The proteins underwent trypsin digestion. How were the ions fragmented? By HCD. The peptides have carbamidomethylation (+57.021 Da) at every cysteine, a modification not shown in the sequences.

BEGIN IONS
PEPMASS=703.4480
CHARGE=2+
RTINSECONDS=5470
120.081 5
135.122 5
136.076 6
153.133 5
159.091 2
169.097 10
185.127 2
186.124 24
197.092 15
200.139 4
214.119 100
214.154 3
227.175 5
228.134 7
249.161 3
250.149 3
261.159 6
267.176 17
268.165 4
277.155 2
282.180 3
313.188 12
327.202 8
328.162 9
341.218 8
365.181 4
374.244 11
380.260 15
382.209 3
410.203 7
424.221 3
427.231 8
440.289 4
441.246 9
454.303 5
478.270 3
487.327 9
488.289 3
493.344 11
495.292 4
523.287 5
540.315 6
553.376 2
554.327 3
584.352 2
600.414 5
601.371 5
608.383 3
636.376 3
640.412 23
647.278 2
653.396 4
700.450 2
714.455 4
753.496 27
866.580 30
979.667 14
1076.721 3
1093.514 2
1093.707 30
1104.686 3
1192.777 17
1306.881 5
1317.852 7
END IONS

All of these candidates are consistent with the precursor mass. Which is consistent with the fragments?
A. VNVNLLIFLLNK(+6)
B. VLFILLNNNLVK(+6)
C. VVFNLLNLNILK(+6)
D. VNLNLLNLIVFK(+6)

Choose A, VNVNLLIFLLNK(+6). Count the b and y ions that match: 15 for A, 1 for B, 2 for C and 6 for D.

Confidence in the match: 0.99
Fragment matches: 120.081: imm F; 135.122: y1-H2O; 153.133: y1; 186.124: a2; 197.092: b2-NH3; 200.139: NL-CO internal; 214.119: b2; 227.175: LL internal; 228.134: NL internal; 249.161: y2-H2O; 250.149: y2-NH3; 261.159: IF internal; 267.176: y2; 313.188: b3; 327.202: VNL internal; 328.162: NVN internal; 341.218: NLL internal; 374.244: LIF internal; 380.260: y3; 410.203: b4-NH3; 427.231: b4; 440.289: VNLL internal; 441.246: NVNL internal; 454.303: NLLI internal; 487.327: LLIF internal; 488.289: FLLN internal; 493.344: y4; 523.287: b5-NH3; 540.315: b5; 636.376: b6-NH3; 640.412: y5; 653.396: b6; 753.496: y6; 866.580: y7; 979.667: y8; 1093.707: y9; 1192.777: y10